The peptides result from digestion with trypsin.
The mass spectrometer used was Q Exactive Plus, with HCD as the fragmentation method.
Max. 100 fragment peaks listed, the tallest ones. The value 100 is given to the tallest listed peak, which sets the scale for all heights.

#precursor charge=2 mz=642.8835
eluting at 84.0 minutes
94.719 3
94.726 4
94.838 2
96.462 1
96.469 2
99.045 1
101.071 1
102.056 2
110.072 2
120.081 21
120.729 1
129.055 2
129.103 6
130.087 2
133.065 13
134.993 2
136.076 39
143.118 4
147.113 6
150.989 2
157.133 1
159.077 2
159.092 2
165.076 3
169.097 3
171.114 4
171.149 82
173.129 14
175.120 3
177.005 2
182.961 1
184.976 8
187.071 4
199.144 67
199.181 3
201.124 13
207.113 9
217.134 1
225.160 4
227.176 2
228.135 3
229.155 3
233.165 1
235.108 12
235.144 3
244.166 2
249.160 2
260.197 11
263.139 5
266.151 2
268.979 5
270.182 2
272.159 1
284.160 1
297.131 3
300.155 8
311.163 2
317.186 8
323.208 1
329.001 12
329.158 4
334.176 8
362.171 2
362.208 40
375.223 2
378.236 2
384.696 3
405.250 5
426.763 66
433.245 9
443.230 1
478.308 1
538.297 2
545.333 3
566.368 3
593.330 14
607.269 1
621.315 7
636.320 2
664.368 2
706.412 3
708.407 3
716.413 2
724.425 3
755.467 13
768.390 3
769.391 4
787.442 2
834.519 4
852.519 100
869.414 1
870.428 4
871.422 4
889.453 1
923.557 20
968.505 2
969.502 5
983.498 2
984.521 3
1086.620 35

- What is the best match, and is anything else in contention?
  VVYAPPLGLDLK, probability 99%

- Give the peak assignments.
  {"y1": 147.113, "y2": 260.197, "y3": 375.223, "y5": 545.333, "y7": 755.467, "y7^2": 378.236, "y8": 852.519, "y8^2": 426.763, "y9": 923.557, "y10": 1086.620, "b2": 199.144, "b3": 362.208, "b4": 433.245, "y1-H2O": 129.103, "y1-NH3": 130.087, "a2": 171.149, "a4": 405.250, "internal LG-CO": 143.118, "internal AP": 169.097, "internal LG": 171.114, "internal YA-CO": 207.113, "internal YA": 235.108, "internal VY-CO": 235.144, "internal VY": 263.139, "internal APP": 266.151, "internal VYA": 334.176, "internal PPLGLD": 593.330, "Imm-Y": 136.076}

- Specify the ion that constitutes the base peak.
  Identity of m/z 852.519: y8 - the last 8 residues (PPLGLDLK), charge 1+.

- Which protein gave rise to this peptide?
  26S proteasome non-ATPase regulatory subunit 13 (WBGene00112274, A0A2A6B9J5, Pristionchus pacificus), residues 50 to 61.

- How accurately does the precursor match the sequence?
  From the calculated m/z, 642.8817, an error of +2.7 ppm follows.